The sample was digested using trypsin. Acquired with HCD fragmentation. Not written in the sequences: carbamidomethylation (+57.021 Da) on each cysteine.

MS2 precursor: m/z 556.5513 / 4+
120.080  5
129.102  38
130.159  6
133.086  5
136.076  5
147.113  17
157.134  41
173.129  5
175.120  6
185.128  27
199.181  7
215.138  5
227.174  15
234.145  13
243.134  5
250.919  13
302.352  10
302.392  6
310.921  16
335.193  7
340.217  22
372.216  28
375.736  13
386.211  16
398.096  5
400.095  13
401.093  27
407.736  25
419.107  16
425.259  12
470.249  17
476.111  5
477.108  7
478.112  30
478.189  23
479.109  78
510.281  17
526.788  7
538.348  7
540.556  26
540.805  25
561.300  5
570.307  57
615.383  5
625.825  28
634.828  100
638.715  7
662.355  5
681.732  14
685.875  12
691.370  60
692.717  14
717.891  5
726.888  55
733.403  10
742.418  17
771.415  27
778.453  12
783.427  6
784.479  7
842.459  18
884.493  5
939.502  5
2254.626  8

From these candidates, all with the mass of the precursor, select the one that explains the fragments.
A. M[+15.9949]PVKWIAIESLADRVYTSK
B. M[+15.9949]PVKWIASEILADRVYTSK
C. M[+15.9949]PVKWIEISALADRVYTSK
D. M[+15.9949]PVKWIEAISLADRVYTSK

A, which is M[+15.9949]PVKWIAIESLADRVYTSK. For the b and y ions, the match counts are 15 for A, 13 for B, 12 for C and 13 for D.

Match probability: 99%
Fragment assignments: 129.102 y1-18, 136.076 immonium Y, 147.113 y1, 234.145 y2, 335.193 y3, 386.211 b6(2+), 470.249 y8(2+), 526.788 y9(2+), 540.556 precursor-64(4+), 540.805 precursor-64(4+) 13C, 561.300 y10-18(2+), 570.307 y10(2+), 625.825 y11-18(2+), 634.828 y11(2+), 691.370 y12(2+), 692.717 y18(3+), 717.891 y13-18(2+), 726.888 y13(2+), 771.415 b6, 783.427 y14(2+), 842.459 b7, 939.502 y8